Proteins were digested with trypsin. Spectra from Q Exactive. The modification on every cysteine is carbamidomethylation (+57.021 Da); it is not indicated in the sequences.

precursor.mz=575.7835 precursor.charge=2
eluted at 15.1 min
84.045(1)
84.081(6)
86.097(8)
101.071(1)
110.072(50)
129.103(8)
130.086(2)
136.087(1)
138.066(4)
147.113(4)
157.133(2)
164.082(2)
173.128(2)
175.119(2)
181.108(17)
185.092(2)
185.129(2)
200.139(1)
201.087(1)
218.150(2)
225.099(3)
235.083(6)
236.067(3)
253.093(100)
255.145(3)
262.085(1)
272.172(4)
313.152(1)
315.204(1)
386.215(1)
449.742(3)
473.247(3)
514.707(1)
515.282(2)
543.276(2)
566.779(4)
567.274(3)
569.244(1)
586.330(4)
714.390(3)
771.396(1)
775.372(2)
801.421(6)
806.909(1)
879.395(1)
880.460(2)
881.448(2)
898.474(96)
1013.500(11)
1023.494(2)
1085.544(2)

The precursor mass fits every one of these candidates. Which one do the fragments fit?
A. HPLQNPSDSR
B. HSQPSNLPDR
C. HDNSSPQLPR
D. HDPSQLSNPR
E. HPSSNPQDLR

Option D, HDPSQLSNPR.

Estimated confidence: firm
Identified fragments: 175.119 -> y1, 272.172 -> y2, 386.215 -> y3, 473.247 -> y4, 586.330 -> y5, 714.390 -> y6, 801.421 -> y7, 898.474 -> y8, 449.742 -> y8++, 1013.500 -> y9, 253.093 -> b2, 879.395 -> b8, 255.145 -> y2-NH3, 880.460 -> y8-H2O, 881.448 -> y8-NH3, 235.083 -> b2-H2O, 225.099 -> a2, 566.779 -> prec-H2O++, 567.274 -> prec-NH3++, 185.092 -> int. PS, 313.152 -> int. PSQ, 84.045 -> Q-NH3 immonium, 86.097 -> L/I immonium, 101.071 -> Q immonium, 110.072 -> H immonium